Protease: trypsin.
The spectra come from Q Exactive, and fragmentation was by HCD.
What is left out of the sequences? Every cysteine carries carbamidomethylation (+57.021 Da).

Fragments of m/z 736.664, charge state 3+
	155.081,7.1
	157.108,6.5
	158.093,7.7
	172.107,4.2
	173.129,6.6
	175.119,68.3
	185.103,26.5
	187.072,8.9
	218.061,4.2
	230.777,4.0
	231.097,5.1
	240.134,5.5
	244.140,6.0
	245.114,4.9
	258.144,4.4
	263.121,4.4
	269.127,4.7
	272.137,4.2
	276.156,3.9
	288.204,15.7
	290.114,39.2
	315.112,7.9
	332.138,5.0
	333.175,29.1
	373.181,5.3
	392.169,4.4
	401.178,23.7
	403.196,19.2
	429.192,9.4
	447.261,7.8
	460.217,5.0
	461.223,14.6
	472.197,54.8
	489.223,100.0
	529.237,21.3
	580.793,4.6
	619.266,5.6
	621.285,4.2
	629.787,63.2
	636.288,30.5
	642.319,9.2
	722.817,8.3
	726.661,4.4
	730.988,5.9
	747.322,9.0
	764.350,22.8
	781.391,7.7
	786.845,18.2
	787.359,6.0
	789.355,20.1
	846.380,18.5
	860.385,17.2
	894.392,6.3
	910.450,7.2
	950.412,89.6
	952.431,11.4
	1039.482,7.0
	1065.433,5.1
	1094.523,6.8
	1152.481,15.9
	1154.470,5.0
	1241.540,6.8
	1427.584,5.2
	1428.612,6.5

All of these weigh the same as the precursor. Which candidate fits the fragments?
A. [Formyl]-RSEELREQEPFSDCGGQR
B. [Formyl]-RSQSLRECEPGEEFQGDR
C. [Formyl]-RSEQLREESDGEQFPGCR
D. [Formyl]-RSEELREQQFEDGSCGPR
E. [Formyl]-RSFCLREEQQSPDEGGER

[Formyl]-RSEQLREESDGEQFPGCR, option C.

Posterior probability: 85%
Fragment ions: 155.081 [int(PG)], 157.108 [a1], 158.093 [y1-NH3], 175.119 [y1], 185.103 [b1], 187.072 [int(GE)], 218.061 [int(GC)], 244.140 [a2], 245.114 [y4++], 272.137 [b2], 315.112 [int(PGC)], 373.181 [a3], 392.169 [y3], 401.178 [b3], 472.197 [y4-NH3], 489.223 [y4], 529.237 [b4], 619.266 [y5-NH3], 629.787 [b10++], 636.288 [y5], 642.319 [b5], 722.817 [b12++], 730.988 [prec-NH3+++], 747.322 [y6-NH3], 764.350 [y6], 781.391 [b6-NH3], 786.845 [b13++], 860.385 [b14++], 910.450 [b7-NH3], 950.412 [y8], 1039.482 [b8-NH3], 1065.433 [y9], 1152.481 [y10], 1241.540 [b10-NH3], 1427.584 [b12-NH3]